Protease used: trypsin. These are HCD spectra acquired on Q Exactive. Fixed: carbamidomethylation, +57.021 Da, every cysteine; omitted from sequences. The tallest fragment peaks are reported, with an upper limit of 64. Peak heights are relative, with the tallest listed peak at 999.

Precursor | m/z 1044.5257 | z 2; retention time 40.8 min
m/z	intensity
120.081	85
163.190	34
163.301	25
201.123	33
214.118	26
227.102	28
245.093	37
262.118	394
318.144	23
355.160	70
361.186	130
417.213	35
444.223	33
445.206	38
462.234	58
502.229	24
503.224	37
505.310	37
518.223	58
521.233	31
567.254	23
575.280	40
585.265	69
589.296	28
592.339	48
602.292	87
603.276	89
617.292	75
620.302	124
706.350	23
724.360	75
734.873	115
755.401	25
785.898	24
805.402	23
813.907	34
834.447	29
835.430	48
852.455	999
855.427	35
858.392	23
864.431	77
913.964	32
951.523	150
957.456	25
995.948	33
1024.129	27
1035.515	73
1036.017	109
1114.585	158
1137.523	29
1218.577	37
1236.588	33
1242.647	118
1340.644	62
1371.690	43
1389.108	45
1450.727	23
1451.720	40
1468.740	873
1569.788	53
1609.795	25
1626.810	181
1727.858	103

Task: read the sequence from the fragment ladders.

Precursor record: m/z 1044.5257 | charge 2+ | neutral mass 2087.037 Da.

y ladder, read from the C-terminal end, beginning with water plus a proton (19.018):
y ion 505.310: +486.292 = an unread stretch
y ion 592.339: +87.029 = S
y ion 755.401: +163.062 = Y
y ion 852.455: +97.054 = P
y ion 951.523: +99.068 = V
y ion 1114.585: +163.062 = Y
y ion 1242.647: +128.062 = Q
y ion 1371.690: +129.043 = E
y ion 1468.740: +97.050 = P
y ion 1569.788: +101.048 = T
y ion 1626.810: +57.022 = G
y ion 1727.858: +101.048 = T
Step from the last y ion to MH+: 360.19 = an unread stretch

From a start of one proton (1.007), the b ions read from the N-terminal end:
b2 262.118: +261.111 = possibly F + N (order not shown)
b3 361.186: +99.068 = V
b4 462.234: +101.048 = T
b6 620.302: +158.068 = possibly A + S, or G + T (order not shown)
b ion 1137.523: +517.221 = an unread stretch
b ion 1236.588: +99.065 = V

These singly charged ions give only part of the sequence: {261.111}VTGTPEQYVPYS{486.292}.

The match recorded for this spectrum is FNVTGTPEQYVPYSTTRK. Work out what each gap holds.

Gap 261.111 -> FN (261.111)
Gap 486.292 -> TTRK (486.291)
Peptide mass: 2087.032 Da (calculated).

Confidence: 99%
Ions assigned:
mz,ion
120.081,imm. F
201.123,int(VT)
214.118,int(NV)
227.102,int(PE)
245.093,b2-NH3
262.118,b2
355.160,int(PEQ)
361.186,b3
444.223,b4-H2O
445.206,b4-NH3
462.234,b4
502.229,b5-NH3
505.310,y4
518.223,int(PEQY)
592.339,y5
602.292,b6-H2O
603.276,b6-NH3
617.292,int(PEQYV)
620.302,b6
706.350,int(PYSTTR)
734.873,y12(2+)
755.401,y6
805.402,y14-NH3(2+)
813.907,y14(2+)
834.447,y7-H2O
835.430,y7-NH3
852.455,y7
855.427,y15-H2O(2+)
864.431,y15(2+)
913.964,y16(2+)
951.523,y8
1035.515,p-H2O(2+)
1036.017,p-NH3(2+)
1114.585,y9
1137.523,b10
1218.577,b11-H2O
1236.588,b11
1242.647,y10
1371.690,y11
1450.727,y12-H2O
1451.720,y12-NH3
1468.740,y12
1569.788,y13
1609.795,y14-NH3
1626.810,y14
1727.858,y15